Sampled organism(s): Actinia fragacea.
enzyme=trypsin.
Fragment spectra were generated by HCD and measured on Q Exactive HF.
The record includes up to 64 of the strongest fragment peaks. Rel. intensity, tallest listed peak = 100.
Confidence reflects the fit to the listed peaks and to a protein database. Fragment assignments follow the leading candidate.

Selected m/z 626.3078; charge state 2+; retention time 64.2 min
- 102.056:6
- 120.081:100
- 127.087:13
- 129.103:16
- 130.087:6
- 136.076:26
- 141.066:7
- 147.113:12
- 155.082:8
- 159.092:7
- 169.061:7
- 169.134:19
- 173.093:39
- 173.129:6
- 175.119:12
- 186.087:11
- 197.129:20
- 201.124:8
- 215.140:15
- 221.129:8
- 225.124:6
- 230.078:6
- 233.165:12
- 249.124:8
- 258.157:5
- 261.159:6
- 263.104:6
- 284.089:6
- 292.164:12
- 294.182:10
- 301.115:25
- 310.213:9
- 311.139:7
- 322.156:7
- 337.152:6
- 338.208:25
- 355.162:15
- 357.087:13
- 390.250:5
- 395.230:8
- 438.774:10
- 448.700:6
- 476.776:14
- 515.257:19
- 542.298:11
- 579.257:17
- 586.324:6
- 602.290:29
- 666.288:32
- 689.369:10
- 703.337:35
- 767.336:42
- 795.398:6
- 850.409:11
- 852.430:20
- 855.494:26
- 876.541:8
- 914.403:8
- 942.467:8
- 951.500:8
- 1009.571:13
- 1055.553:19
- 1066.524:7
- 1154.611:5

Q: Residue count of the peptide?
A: Number of residues: 11.

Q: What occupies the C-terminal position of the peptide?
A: Arginine (R)

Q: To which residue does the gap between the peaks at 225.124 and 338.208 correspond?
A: Subtraction gives 113.084, which matches the residue mass of leucine or isoleucine (L/I) (113.084).

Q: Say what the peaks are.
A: 102.056 (imm(E)), 120.081 (imm(F)), 175.119 (y1), 197.129 (a2), 225.124 (b2), 258.157 (y2-CH4SO), 310.213 (a3), 322.156 (y2), 338.208 (b3), 448.700 (y8-H2O(2+)), 515.257 (y5-CH4SO), 579.257 (y5), 586.324 (b5), 602.290 (y6-CH4SO), 666.288 (y6), 703.337 (y7-CH4SO), 767.336 (y7), 850.409 (y8-CH4SO), 914.403 (y8)

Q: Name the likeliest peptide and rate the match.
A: [Gln->pyro-Glu]-QLLFTSGAEM[Oxidation]R
Match probability: 99%

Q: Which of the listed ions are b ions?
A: b2, b3 and b5.

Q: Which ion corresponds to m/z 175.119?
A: The ion observed at m/z 175.119 is y1. It represents the last residue (R), charge 1+.

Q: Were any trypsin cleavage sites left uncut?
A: Missed cleavages: none.

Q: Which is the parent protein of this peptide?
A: Fructose-bisphosphate aldolase (LOC116288771, A0A6P8H7K2, Actinia tenebrosa), residues 58 to 68.